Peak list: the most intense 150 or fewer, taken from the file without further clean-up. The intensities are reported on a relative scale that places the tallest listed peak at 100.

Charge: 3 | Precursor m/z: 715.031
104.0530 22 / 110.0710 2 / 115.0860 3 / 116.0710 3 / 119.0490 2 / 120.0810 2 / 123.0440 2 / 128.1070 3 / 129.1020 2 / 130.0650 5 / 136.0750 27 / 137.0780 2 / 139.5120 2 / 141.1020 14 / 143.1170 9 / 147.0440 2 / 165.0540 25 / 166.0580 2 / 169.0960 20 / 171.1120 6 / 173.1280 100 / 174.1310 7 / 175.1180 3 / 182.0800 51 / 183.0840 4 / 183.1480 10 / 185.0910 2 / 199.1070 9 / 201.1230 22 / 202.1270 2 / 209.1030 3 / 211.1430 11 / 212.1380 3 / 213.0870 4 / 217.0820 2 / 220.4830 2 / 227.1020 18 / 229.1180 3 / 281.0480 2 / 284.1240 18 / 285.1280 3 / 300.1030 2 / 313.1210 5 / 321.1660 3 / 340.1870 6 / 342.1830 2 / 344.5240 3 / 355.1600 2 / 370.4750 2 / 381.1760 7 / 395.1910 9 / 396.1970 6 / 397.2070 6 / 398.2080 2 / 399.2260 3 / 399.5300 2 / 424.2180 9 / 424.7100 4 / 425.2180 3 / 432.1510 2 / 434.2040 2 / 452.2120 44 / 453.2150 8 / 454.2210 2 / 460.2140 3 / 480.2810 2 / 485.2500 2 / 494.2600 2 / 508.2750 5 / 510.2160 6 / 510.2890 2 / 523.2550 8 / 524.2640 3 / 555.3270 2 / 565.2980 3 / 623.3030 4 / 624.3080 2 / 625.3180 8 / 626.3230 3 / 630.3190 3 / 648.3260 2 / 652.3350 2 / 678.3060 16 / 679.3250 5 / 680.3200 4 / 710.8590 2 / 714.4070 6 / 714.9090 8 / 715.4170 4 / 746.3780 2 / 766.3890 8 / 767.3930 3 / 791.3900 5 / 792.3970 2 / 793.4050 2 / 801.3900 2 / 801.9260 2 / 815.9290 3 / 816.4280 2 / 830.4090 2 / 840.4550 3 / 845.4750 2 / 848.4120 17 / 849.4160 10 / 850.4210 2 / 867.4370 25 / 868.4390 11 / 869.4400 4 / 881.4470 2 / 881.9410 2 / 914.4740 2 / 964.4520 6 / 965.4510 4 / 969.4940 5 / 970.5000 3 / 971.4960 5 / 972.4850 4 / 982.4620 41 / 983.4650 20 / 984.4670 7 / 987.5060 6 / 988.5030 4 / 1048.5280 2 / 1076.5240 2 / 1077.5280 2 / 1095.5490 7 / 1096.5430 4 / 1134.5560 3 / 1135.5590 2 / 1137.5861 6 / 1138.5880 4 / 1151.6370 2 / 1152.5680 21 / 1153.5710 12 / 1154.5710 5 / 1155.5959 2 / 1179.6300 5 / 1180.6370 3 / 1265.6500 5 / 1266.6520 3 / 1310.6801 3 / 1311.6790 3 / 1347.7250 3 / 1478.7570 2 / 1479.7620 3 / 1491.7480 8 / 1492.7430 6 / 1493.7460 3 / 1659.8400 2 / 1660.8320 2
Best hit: SIPADPAPELGLDTSRPIMY (99%)
Calculated mass: 2142.0667 Da | Cleavages seen: 12 of 19 | Protein: Glycerol-3-phosphate acyltransferase (plsB, P58130) | Position in protein: 24-43 | Cleavage: one end was not made by the enzyme | Residues the ladder does not order: S1-I2, P3-D5, P6-A7, P8-E9, S15-R16, P17-I18
Assigned peaks:
- immonium M, 104.0530
- immonium Y, 136.0750
- immonium Y iso1, 137.0780
- internal PA-CO, 141.1020
- internal LG-CO, 143.1170
- internal PA, 169.0960
- internal LG, 171.1120
- a2, 173.1280
- a2 iso1, 174.1310
- y1, 182.0800
- y1 iso1, 183.0840
- internal IP-CO, 183.1480
- internal DP-CO, 185.0910
- internal PE-CO, 199.1070
- b2, 201.1230
- b2 iso1, 202.1270
- internal IP, 211.1430
- internal DP, 213.0870
- internal DT, 217.0820
- internal PE, 227.1020
- internal LD, 229.1180
- internal PAD, 284.1240
- internal PAD iso1, 285.1280
- y2, 313.1210
- internal PEL, 340.1870
- internal PIM, 342.1830
- internal ADPA, 355.1600
- internal PADP, 381.1760
- internal PAPE, 395.1910
- internal IPAD, 397.2070
- internal IPAD iso1, 398.2080
- internal LGLD, 399.2260
- internal PADPA, 452.2120
- internal PADPA iso1, 453.2150
- internal PADPA iso2, 454.2210
- internal DTSR, 460.2140
- internal PAPEL, 508.2750
- internal PELGL, 510.2890
- y4, 523.2550
- internal PAPELG, 565.2980
- internal PELGLD, 625.3180
- internal PELGLD iso1, 626.3230
- y18+++, 648.3260
- b7, 652.3350
- y13++, 746.3780
- y6, 766.3890
- y6 iso1, 767.3930
- y7, 867.4370
- y7 iso1, 868.4390
- y7 iso2, 869.4400
- y8-H2O, 964.4520
- y8-H2O iso1, 965.4510
- y8, 982.4620
- y8 iso1, 983.4650
- y8 iso2, 984.4670
- b11, 1048.5280
- y9-H2O, 1077.5280
- y9, 1095.5490
- y9 iso1, 1096.5430
- y10-H2O, 1134.5560
- y10-H2O iso1, 1135.5590
- y10, 1152.5680
- y10 iso1, 1153.5710
- y10 iso2, 1154.5710
- y11, 1265.6500
- y11 iso1, 1266.6520
- y13, 1491.7480
- y13 iso1, 1492.7430
- y13 iso2, 1493.7460
- y15, 1659.8400
- y15 iso1, 1660.8320

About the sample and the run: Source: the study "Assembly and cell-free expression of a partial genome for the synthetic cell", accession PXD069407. Experimental condition: material: cell-free expression reaction (PURE system); time: 16 h at 37 °C; extract: tryptic digest. The peptides come from proteins digested with trypsin. Analysis was carried out on Q Exactive.